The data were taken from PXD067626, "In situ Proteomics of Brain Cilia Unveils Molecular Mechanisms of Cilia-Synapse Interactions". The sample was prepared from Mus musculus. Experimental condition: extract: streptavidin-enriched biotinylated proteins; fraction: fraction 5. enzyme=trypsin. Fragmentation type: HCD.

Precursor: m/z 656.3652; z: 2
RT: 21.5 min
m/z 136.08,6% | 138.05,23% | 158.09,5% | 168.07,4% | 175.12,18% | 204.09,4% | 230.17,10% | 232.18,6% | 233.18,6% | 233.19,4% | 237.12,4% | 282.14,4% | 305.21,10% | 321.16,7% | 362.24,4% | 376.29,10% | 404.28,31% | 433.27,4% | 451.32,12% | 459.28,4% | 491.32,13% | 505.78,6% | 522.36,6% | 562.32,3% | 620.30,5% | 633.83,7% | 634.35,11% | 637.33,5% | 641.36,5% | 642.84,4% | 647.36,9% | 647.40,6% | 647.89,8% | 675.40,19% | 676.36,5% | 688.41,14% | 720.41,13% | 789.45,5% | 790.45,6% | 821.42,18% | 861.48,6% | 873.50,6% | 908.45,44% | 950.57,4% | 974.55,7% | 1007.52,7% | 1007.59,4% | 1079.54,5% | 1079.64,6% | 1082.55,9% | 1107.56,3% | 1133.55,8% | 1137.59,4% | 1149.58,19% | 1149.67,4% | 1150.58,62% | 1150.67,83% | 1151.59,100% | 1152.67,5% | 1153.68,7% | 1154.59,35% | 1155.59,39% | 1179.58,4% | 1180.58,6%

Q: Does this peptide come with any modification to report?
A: Yes, the following: a TMTpro tag on the N-terminus.

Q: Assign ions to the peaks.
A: 175.12 is y1; 637.33 is y5; 821.42 is y7; 908.45 is y8; 404.28 is b1; 491.32 is b2; 675.40 is b4; 873.50 is b6; 974.55 is b7; 158.09 is y1-NH3; 321.16 is y2-NH3; 620.30 is y5-NH3; 376.29 is a1; 647.40 is a4; 647.36 is p-H2O++; 282.14 is internal-PSP; 136.08 is Imm-Y; 305.21 is tag ion

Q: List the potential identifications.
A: [TMTpro]-VSPSPTTYR [99%]

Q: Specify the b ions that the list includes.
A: b1, b2, b4, b6 and b7.

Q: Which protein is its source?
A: Breakpoint cluster region protein (Bcr, Q6PAJ1), residues 355 to 363.